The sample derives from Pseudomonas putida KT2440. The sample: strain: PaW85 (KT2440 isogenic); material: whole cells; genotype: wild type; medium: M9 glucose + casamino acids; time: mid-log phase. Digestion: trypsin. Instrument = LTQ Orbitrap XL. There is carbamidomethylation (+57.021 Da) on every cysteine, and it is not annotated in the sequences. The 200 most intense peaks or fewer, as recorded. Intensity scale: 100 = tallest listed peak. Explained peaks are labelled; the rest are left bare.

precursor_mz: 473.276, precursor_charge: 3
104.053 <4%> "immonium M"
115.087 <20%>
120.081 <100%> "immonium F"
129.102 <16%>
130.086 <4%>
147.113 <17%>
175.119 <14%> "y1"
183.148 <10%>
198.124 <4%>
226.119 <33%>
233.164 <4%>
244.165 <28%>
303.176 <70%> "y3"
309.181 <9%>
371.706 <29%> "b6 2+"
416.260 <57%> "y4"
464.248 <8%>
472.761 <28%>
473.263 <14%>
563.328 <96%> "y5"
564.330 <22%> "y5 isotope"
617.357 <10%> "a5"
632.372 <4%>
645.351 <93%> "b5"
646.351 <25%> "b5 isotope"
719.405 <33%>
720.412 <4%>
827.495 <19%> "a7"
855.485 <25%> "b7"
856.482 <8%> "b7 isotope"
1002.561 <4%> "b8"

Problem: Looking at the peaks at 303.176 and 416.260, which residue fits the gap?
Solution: Gap: 113.084 | Match: leucine or isoleucine (L/I) | Residue mass: 113.084

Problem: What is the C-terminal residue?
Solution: Arginine, symbol R.

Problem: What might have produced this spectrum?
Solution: MFRPLPIFIGAR
Estimated probability: 85%
Next best: MFRPLPLFIGAR (10%)
Mass alone cannot separate the I and L versions.